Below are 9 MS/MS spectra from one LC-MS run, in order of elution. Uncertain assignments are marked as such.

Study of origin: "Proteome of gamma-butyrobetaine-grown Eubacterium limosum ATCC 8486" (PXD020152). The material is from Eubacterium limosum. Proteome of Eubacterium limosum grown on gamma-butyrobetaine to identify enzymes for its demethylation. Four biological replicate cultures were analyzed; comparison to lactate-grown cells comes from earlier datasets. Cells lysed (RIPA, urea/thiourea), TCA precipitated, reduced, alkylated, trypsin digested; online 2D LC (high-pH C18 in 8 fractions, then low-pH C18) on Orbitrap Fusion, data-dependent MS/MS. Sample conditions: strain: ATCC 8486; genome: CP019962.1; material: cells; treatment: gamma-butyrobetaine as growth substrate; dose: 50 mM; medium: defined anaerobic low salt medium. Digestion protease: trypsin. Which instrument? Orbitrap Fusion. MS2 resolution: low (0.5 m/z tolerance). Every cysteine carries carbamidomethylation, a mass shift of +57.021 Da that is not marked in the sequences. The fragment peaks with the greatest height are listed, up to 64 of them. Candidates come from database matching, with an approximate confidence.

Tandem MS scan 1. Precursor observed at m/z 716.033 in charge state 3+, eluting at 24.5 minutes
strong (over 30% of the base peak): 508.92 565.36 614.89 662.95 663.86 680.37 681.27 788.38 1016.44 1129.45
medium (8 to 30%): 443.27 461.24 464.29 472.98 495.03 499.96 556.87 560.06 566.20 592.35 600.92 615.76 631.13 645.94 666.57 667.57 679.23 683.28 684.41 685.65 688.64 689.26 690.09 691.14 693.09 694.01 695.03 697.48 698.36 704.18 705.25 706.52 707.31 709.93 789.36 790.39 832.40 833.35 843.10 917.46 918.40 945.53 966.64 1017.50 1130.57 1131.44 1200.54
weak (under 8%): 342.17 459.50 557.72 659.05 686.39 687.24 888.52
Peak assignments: {"y3-18": 342.17, "y8^2": 459.50, "y4": 461.24, "b9^2": 508.92, "y10^2": 565.36, "y11^2": 600.92, "b11^2": 614.89, "b12^2": 679.23, "b6-18": 686.39, "b6-17": 687.24, "b6": 704.18, "b6 iso1": 705.25, "parent-18^3": 709.93, "y7": 788.38, "y7 iso1": 789.36, "b7": 832.40, "b7 iso1": 833.35, "b15^2": 843.10, "y8 or a8": 917.46, "b8": 945.53, "y17^2": 966.64, "b9": 1016.44, "b9 iso1": 1017.50, "y10": 1129.45, "y10 iso1": 1130.57, "y11": 1200.54}
Rank 1: GRPYTEKIAPDEPMVTGQR as its M+1 isotope
Match confidence: 99%
Explained intensity: 46%; Order not shown by the fragments: G1-R2, P3-E6, P10-D11, P13-V15, T16-R19

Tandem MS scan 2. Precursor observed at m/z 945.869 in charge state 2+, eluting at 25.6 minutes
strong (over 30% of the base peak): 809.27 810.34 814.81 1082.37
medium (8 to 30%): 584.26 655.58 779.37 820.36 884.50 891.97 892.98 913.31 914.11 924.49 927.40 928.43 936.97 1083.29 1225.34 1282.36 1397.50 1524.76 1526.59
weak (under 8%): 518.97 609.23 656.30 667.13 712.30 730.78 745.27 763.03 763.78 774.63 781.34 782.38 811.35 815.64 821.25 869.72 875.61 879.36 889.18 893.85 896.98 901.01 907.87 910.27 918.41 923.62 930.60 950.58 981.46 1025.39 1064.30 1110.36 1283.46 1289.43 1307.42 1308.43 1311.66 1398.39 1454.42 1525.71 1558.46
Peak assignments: {"y4": 584.26, "b5": 609.23, "y5": 655.58, "y6": 712.30, "y14^2": 779.37, "b7": 781.34, "y7": 809.27, "y7 iso1": 810.34, "y15^2": 814.81, "b8": 910.27, "y8": 924.49, "parent-18^2": 936.97, "y9": 981.46, "b10-18": 1064.30, "b10": 1082.37, "b10 iso1": 1083.29, "y10": 1110.36, "y11": 1225.34, "y12": 1282.36, "y12 iso1": 1283.46, "b13-18": 1289.43, "b13": 1307.42, "y13": 1397.50, "y13 iso1": 1398.39, "b14": 1454.42}
Rank 1: YVACN[Deamidated]GDEGDPGAFM[Oxidation]DR
Match confidence: 98%
Explained intensity: 60%; Order not shown by the fragments: Y1-V2, M15-R17

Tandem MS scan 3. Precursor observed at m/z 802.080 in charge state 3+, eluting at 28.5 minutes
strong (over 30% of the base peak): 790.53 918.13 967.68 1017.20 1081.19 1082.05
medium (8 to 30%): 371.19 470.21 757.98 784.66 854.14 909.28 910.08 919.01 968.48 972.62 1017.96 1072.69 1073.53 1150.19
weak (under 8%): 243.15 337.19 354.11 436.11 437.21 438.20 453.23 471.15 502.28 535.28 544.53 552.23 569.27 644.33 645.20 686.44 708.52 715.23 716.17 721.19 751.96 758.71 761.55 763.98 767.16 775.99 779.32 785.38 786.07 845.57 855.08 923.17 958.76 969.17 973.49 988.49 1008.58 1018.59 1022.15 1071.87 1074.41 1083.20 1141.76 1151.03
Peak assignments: {"b3-17": 354.11, "b3": 371.19, "b4-17": 453.23, "b4": 470.21, "b4 iso1": 471.15, "b5-17": 552.23, "b5": 569.27, "y11^2": 644.33, "y18^3": 721.19, "y19^3": 763.98, "y14^2": 854.14, "y15-18^2 or y15-17^2": 909.28, "y15^2": 918.13, "y16^2": 967.68, "y17^2": 1017.20, "b18^2": 1072.69, "y18^2": 1081.19}
Rank 1: NQQVVQQYQAEVDKQDEILK as its M+1 isotope
Match confidence: 99%
Explained intensity: 54%; Order not shown by the fragments: Q7-Q9, A10-I18, L19-K20

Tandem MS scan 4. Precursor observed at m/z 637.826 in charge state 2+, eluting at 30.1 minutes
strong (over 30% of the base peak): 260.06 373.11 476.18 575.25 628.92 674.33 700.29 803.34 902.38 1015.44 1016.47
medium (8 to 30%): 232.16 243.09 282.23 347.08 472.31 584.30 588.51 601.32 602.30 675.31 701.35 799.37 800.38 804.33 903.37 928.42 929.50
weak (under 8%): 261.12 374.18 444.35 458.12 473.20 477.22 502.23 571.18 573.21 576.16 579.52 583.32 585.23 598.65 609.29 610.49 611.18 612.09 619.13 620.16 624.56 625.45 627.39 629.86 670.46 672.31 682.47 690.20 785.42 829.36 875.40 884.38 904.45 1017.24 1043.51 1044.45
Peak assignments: {"y2": 232.16, "b2": 260.06, "y3": 347.08, "b3": 373.11, "b3 iso1": 374.18, "y4-18": 458.12, "b4": 472.31, "b4 iso1": 473.20, "y4": 476.18, "y4 iso1": 477.22, "a5": 573.21, "y5": 575.25, "y5 iso1": 576.16, "b5-18": 583.32, "y10^2": 588.51, "b5": 601.32, "parent-18^2": 628.92, "a6": 672.31, "y6": 674.33, "y6 iso1": 675.31, "b6": 700.29, "b6 iso1": 701.35, "y7-18": 785.42, "b7": 799.37, "b7 iso1": 800.38, "y7": 803.34, "y7 iso1": 804.33, "y8-18": 884.38, "y8": 902.38, "y8 iso1": 903.37, "b8": 928.42, "b8 iso1": 929.50, "y9": 1015.44, "y9 iso1": 1016.47, "b9": 1043.51}
Rank 1: VCIVEVVEN[Deamidated]GR
Match confidence: 99%
Explained intensity: 86%; Order not shown by the fragments: G10-R11

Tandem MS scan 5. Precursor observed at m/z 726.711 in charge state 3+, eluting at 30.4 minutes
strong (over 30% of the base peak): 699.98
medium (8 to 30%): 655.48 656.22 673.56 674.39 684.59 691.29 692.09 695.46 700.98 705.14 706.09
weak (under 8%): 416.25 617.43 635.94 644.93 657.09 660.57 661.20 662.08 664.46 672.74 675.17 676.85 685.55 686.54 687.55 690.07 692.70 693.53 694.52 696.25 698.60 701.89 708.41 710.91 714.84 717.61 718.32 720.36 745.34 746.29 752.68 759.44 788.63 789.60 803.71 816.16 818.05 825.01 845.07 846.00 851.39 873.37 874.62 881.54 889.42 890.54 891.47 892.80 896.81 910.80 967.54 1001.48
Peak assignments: {"y6": 660.57, "b6-17": 673.56, "b12^2": 695.46, "y8": 788.63, "y8 iso1": 789.60}
Rank 1: KDHTAHLQDELTGAMIGLAR as its M+1 isotope
Match confidence: 75%

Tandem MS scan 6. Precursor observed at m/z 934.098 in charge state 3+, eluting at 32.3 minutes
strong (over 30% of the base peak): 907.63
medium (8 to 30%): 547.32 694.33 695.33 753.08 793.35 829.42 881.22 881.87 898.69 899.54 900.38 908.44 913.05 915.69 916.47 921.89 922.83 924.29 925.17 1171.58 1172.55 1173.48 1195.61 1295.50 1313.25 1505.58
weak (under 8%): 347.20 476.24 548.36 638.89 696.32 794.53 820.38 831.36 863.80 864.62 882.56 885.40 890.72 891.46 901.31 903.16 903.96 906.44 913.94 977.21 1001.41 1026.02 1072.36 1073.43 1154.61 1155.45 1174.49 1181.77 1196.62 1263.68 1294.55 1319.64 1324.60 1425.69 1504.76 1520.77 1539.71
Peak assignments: {"y13^2": 753.08, "y6": 829.42, "b15^2": 863.80, "y8": 1001.41, "y9": 1072.36, "y10-18": 1155.45, "b21-18^2": 1172.55, "y10": 1173.48, "y10 iso1": 1174.49, "b21^2": 1181.77, "b11": 1294.55, "y13": 1504.76}
Rank 1: NHTFDNTLSTYPSFTATADNYYVR as its M+2 isotope
Match confidence: 90%
Explained intensity: 14%; Order not shown by the fragments: N1-Y11, P12-F14, T17-A18, D19-Y21, Y22-R24

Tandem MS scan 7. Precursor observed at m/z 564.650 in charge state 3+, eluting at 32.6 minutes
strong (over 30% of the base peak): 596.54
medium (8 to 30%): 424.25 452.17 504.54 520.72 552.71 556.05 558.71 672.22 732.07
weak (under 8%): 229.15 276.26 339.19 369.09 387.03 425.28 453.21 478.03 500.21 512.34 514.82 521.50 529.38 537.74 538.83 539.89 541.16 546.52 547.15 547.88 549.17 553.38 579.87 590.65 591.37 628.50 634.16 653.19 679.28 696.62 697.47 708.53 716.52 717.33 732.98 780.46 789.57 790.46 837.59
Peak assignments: {"b2": 229.15, "y4": 504.54, "y14-18^3": 520.72, "parent-18^3": 558.71, "y10^2": 596.54, "y11^2": 653.19, "y12^2": 696.62, "b13^2": 708.53, "y13^2": 732.07, "y14^2": 789.57}
Rank 1: LDASILTTFKPIDEK as its M+1 isotope
Match confidence: 99%
Explained intensity: 56%; Order not shown by the fragments: L6-P11, I12-D13, E14-K15

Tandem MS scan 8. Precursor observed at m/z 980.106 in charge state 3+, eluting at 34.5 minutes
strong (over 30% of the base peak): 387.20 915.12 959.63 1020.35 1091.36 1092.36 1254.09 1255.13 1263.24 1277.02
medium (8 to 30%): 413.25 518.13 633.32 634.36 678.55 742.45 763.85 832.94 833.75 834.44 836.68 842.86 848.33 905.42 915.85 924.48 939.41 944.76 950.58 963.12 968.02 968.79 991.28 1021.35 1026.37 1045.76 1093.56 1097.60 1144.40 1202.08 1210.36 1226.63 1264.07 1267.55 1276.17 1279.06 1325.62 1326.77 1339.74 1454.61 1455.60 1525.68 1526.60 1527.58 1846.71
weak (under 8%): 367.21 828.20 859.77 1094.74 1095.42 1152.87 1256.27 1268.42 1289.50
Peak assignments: {"y3": 387.20, "b4": 413.25, "y4": 518.13, "y5": 633.32, "y14^2": 742.45, "b14^2": 763.85, "b16^2": 842.86, "y7": 848.33, "y8": 905.42, "b17-18^2": 915.12, "b18-18^2 or b9-18": 950.58, "b18^2": 959.63, "y9": 1020.35, "y9 iso1": 1021.35, "b20^2": 1045.76, "y10": 1091.36, "b10": 1097.60, "b22^2": 1152.87, "b23^2": 1210.36, "b11": 1226.63, "y23-18^2": 1254.09, "y23^2": 1263.24, "b24^2": 1276.17, "b12": 1325.62, "b12 iso1": 1326.77, "b13": 1454.61, "b14": 1525.68, "b14 iso1": 1526.60, "b17": 1846.71}
Rank 1: ELGLPEITDEEVEAGTYAN[Deamidated]GSQDMPDR as its M+1 isotope
Match confidence: 90%
Explained intensity: 61%; Order not shown by the fragments: E1-L4, P5-E10, G15-T16, S21-Q22, P25-R27

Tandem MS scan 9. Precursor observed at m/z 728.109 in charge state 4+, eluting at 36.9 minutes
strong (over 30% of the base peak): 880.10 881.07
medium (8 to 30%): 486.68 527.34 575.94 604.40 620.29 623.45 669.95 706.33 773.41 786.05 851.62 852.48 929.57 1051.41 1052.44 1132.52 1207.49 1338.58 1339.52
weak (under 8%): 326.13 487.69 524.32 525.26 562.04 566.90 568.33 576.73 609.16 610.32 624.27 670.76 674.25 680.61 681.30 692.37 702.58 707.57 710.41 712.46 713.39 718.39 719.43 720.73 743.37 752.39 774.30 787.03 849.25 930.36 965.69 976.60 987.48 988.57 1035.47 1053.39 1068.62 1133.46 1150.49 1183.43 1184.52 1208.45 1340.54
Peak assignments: {"y13^3": 486.68, "b6": 527.34, "b11^2": 575.94, "b12^2": 604.40, "y17^3": 620.29, "y11^2": 623.45, "b13^2": 669.95, "b7": 674.25, "b8": 773.41, "b8 iso1": 774.30, "y14^2": 786.05, "y7": 849.25, "y15^2": 851.62, "y16^2": 880.10, "y17^2": 929.57, "y9": 1035.47, "b10": 1051.41, "b10 iso1": 1052.44, "y19^2": 1068.62, "y10": 1132.52, "y10 iso1": 1133.46, "b11": 1150.49, "b12": 1207.49, "b12 iso1": 1208.45, "b13": 1338.58, "b13 iso1": 1339.52}
Rank 1: LAGADVFVYDVGMIPDLPADCEAVDKK as its M+1 isotope
Match confidence: 98%
Explained intensity: 63%; Order not shown by the fragments: L1-V6, Y9-D10, P15-D16, A19-D20, C21-K27